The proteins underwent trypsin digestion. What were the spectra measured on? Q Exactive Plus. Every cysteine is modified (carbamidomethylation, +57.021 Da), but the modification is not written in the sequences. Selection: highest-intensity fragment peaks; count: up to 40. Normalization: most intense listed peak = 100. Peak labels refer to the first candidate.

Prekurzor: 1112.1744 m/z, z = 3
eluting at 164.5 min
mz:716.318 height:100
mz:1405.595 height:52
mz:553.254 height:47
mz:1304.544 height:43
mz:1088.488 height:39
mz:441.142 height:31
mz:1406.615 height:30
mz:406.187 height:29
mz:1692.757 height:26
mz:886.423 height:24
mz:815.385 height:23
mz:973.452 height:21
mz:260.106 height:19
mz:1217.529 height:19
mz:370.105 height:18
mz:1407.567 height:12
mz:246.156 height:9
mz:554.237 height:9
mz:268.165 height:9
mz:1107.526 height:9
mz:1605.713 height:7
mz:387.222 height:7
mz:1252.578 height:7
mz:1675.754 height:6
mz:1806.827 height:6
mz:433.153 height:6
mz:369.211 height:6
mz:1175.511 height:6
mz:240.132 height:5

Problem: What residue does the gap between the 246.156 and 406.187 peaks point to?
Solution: The spacing comes out at 160.031. That corresponds to cysteine (C) with carbamidomethylation, residue mass 160.031.

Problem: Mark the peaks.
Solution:
246.16,y2
406.19,y3
553.25,y4
716.32,y5
815.39,y6
886.42,y7
973.45,y8
1088.49,y9
1217.53,y10
1304.54,y11
1405.60,y12
1605.71,y14
1692.76,y15
387.22,b4
1107.53,b12
1675.75,y15-NH3
268.17,b3-H2O
369.21,b4-H2O
1252.58,b13-H2O
260.11,int. MQ
433.15,int. TSED

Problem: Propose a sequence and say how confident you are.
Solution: ATLTADTSSSTAYMQLSSLTSEDSAVYFCAR
Reliability: 99%

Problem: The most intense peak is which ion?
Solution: Ion y5 is the peak at m/z 716.318: the last 5 residues (YFCAR), charge 1+.

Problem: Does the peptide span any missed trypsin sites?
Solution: No missed sites.

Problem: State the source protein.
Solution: IgM heavy chain variable region (K7T988), residues 60 to 90.